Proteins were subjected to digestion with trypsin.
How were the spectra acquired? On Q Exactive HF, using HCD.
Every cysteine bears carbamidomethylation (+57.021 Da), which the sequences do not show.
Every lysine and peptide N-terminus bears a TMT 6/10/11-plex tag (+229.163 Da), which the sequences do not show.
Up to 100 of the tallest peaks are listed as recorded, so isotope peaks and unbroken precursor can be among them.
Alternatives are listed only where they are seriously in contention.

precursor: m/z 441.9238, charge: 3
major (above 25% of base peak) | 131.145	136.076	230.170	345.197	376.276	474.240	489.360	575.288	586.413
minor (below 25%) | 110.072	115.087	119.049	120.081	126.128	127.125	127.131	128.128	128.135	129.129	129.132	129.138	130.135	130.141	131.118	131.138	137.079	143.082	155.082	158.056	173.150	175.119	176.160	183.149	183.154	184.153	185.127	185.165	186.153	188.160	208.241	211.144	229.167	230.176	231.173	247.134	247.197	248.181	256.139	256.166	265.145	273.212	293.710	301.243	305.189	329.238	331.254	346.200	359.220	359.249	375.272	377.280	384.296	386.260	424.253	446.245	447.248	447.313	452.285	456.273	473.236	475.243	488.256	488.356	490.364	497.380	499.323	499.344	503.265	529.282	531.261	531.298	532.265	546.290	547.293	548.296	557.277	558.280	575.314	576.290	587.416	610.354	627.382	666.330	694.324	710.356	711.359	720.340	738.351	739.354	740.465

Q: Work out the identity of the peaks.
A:
mz,ion
376.276,y1+ +K
489.360,y2+ +I
586.413,y3+ +P
293.710,y3++
345.197,b1+ +D
474.240,b2+ +E
575.288,b3+ +T
738.351,b4+ +Y
359.249,y1-NH3+
557.277,b3-H2O+
720.340,b4-H2O+
446.245,a2+
547.293,a3+
710.356,a4+
183.149,int. PI-CO
211.144,int. PI
136.076,immonium Y
230.170,whole tag
126.128,reporter
127.125,reporter
127.131,reporter
128.128,reporter
128.135,reporter
129.129,reporter
129.132,reporter
129.138,reporter
130.135,reporter
130.141,reporter
131.138,reporter
131.145,reporter
137.079,immonium Y isotope
184.153,int. PI-CO isotope
231.173,whole tag isotope
346.200,b1+ isotope
377.280,y1+ isotope
447.248,a2+ isotope
475.243,b2+ isotope
490.364,y2+ isotope
548.296,a3+ isotope
558.280,b3-H2O+ isotope
576.290,b3+ isotope
587.416,y3+ isotope
711.359,a4+ isotope
739.354,b4+ isotope

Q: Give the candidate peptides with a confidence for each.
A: DETYPIK - confident, 98%